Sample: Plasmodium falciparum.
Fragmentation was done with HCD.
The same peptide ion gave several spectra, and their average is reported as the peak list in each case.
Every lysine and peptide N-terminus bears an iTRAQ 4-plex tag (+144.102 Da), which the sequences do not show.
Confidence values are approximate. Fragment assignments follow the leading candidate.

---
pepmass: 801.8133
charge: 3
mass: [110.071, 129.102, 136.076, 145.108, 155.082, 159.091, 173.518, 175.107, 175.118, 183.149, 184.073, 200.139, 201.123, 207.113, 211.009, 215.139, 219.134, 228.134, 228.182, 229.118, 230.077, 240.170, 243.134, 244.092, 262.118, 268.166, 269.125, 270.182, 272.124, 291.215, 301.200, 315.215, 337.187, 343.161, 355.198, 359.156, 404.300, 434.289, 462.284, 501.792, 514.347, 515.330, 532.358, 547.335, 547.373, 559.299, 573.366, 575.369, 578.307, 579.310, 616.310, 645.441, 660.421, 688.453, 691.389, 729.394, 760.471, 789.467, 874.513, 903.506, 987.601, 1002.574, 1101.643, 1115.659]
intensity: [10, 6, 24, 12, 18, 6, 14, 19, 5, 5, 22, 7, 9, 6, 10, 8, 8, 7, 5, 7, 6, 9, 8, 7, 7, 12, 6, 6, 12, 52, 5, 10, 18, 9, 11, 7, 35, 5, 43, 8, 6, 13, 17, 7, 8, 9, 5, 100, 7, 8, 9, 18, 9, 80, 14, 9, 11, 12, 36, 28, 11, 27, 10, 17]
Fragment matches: [(575.369, "b4"), (688.453, "b5"), (291.215, "y1"), (462.284, "b3"), (874.513, "y6"), (404.300, "y2"), (155.082, "int. PG"), (645.441, "y4"), (532.358, "y3"), (515.330, "y3-NH3"), (145.108, "intact tag"), (268.166, "int. LPG"), (355.198, "int. PGLS"), (987.601, "y7"), (760.471, "y5"), (1101.643, "y8"), (315.215, "b2"), (201.123, "int. LS"), (616.310, "int. PGLSFN"), (343.161, "int. IND"), (547.373, "a4"), (262.118, "int. FN"), (228.134, "int. NI"), (200.139, "int. NI-CO"), (229.118, "int. DI"), (514.347, "y3-H2O"), (230.077, "int. ND"), (434.289, "a3")]
Best match: AVFLILPGLSFNINDIQLK [0.99]
Share of listed intensity explained: 59%
Backbone bonds with an ion: 12 of 18
Stretches of unproven order: A1-V2, L6-F11